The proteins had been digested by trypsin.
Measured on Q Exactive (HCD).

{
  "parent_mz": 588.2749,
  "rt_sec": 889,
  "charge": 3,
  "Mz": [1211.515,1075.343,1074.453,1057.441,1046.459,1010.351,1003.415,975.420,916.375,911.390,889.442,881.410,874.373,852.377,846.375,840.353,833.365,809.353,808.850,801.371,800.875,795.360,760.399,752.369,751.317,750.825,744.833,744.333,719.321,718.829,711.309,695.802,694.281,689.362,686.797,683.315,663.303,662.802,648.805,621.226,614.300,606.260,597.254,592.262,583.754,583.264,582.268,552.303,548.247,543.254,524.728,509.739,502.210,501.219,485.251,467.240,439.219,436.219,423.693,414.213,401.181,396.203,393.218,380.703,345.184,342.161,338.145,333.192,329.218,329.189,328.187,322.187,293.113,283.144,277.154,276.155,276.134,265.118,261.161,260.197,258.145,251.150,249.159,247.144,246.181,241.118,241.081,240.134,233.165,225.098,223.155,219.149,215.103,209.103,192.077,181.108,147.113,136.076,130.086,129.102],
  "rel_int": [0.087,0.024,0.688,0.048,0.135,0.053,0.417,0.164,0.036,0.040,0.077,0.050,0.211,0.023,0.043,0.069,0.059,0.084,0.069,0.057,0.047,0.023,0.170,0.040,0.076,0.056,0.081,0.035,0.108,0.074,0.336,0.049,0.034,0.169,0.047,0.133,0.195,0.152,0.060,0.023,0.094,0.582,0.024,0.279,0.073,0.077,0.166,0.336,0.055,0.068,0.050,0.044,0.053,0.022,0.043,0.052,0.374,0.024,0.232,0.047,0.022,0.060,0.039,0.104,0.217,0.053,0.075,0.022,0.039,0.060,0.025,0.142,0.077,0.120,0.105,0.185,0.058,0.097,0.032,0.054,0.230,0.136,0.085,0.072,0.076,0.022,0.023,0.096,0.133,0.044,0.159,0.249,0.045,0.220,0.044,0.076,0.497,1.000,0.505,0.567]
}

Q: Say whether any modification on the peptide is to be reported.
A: Modifications to report: none.

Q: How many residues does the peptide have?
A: 13 residues long.

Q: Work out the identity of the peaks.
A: 147.11 y1 +K, 276.16 y2 +E, 439.22 y3 +Y, 552.30 y4 +I, 689.36 y5 +H, 345.18 y5(2+), 760.40 y6 +A, 380.70 y6(2+), 889.44 y7 +E, 467.24 b3 +YFR, 582.27 b4 +D, 711.31 b5 +E, 874.37 b6 +Y, 1003.42 b7 +E, 502.21 b7(2+), 1074.45 b8 +A, 1211.52 b9 +H, 606.26 b9(2+), 662.80 b10(2+) +I, 744.33 b11(2+) +Y, 808.85 b12(2+) +E, 129.10 y1-18, 130.09 y1-17, 258.15 y2-18, 436.22 y7-18(2+), 694.28 b5-17, 597.25 b9-18(2+), 283.14 a2, 683.32 a5, 846.38 a6, 975.42 a7, 1046.46 a8, 181.11 AH-28 internal, 209.10 AH internal, 223.16 HI-28 internal, 249.16 IY-28 internal, 251.15 HI internal, 265.12 EY-28 internal, 277.15 IY internal, 293.11 EY internal, 322.19 AHI internal, 338.15 EAH internal, 401.18 RDE internal, 414.21 HIY internal, 485.25 AHIY internal, 543.25 HIYE internal, 548.25 FRDE internal, 136.08 Y immonium, 663.30 b10(2+) iso1, 809.35 b12(2+) iso1

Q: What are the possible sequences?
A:
* YFRDEYEAHIYEK - 99%

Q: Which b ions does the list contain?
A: b3, b4, b5, b6, b7, b8, b9, b10, b11 and b12.

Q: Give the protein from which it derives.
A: NADH-quinone oxidoreductase subunit F 2 (nuoF2, L7VN90, Thermoclostridium stercorarium), residues 516 to 528.

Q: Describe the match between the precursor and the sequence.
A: The calculated m/z equals 588.2739; accordingly, the error equals +1.7 ppm.